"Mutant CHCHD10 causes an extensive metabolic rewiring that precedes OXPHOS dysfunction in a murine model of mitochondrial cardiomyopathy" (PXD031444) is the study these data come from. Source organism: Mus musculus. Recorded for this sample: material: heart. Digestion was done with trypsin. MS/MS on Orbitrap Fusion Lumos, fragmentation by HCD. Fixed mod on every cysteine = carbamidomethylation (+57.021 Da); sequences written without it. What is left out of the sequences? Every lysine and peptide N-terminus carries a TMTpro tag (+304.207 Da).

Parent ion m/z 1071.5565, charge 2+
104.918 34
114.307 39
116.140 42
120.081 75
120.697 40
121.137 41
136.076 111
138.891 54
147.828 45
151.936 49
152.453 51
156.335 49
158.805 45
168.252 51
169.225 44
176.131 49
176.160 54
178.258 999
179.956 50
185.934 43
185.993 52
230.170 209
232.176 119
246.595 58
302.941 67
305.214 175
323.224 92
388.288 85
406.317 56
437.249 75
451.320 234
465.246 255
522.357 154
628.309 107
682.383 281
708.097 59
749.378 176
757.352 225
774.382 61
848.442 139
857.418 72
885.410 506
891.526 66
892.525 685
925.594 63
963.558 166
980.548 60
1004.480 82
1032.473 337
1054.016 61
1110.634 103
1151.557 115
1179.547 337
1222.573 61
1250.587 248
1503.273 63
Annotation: 451.320 y1 +K | 522.357 y2 +A | 682.383 y3 +C | 892.525 y5 +PI | 963.558 y6 +A | 1110.634 y7 +F | 465.246 b1 +C | 628.309 b2 +Y | 757.352 b3 +E | 885.410 b4 +Q | 1032.473 b5 +F | 1179.547 b6 +F | 1250.587 b7 +A | 437.249 a1 | 857.418 a4 | 1004.480 a5 | 1151.557 a6 | 120.081 immonium F | 136.076 immonium Y | 305.214 cleaved tag
Interpretation: CYEQFFAPICAK (confidence 99%)
Monoisotopic mass: 2141.0935 Da
Explained intensity: 57%
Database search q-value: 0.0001
From protein: LIM domain-binding protein 3 (Ldb3, Q9JKS4)
Residues: 597-608
Protein's organism: Mus musculus
Measured neutral mass: 2141.098 Da